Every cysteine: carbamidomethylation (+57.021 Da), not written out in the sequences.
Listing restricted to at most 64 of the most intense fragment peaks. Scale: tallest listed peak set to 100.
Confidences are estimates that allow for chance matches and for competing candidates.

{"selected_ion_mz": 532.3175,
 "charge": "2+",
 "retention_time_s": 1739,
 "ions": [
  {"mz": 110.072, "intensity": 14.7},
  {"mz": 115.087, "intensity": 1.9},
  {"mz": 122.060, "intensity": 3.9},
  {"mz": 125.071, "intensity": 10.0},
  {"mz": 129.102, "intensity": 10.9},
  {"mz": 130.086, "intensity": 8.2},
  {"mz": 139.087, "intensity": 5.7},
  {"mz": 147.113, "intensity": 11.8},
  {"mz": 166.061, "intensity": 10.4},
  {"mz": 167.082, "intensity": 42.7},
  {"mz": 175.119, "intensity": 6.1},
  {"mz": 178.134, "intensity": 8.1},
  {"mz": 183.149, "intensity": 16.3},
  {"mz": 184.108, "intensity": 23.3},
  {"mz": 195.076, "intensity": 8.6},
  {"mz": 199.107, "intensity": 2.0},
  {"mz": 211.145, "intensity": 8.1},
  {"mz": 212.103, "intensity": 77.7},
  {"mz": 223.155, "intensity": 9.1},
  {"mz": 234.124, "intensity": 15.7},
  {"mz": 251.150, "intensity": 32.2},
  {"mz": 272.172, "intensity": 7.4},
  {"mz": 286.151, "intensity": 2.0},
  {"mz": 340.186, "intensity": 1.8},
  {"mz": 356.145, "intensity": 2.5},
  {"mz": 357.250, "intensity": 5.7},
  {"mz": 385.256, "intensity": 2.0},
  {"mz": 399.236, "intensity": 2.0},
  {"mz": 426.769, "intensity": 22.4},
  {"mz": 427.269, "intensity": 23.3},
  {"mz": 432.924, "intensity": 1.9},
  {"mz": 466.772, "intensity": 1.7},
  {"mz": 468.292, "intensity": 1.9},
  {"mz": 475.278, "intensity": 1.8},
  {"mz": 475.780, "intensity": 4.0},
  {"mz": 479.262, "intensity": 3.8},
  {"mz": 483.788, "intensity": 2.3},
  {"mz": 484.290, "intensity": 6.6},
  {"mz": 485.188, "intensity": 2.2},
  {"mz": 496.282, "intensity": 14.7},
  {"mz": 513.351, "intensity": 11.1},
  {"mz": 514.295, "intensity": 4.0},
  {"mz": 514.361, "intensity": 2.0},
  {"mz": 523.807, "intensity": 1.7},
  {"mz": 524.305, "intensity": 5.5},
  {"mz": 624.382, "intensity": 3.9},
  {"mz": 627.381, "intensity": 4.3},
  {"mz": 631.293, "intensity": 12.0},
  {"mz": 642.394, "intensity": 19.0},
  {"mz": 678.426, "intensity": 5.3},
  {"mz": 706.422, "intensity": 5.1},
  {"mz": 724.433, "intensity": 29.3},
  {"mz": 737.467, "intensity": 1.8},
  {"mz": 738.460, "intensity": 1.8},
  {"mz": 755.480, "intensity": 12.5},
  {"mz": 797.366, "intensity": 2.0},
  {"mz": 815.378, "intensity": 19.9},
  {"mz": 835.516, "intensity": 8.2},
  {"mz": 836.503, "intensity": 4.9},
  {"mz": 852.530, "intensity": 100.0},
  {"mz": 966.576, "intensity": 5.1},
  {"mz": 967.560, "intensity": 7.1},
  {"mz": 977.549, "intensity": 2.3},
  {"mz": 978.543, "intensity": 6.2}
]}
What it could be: {"PNPLERPIK": "very strong"}
Mods: none
Mass error: +1.8 ppm
Intensity explained: 54%
Backbone bonds with an ion: 7 of 8
Source protein: Rho GTPase-activating protein 25 (ARHGAP25, P42331)
Precursor neutral mass: 1062.620 Da
Order not fixed by the main ion series: P7-I8
Labelled peaks:
129.102 y1-18
130.086 y1-17
147.113 y1
183.149 internal PL-28
184.108 a2
195.076 b2-17
211.145 internal PL
212.103 b2
286.151 internal ER
340.186 internal PLE
357.250 y3
399.236 internal LER
426.769 y7(2+)
427.269 y7(2+)+i
475.278 y8-17(2+)
483.788 y8(2+)
513.351 y4
523.807 prec-17(2+)
624.382 y5-18
642.394 y5
706.422 internal PLERPI
737.467 y6-18
755.480 y6
852.530 y7
966.576 y8

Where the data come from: Sample species: Homo sapiens. Fragmentation method: HCD.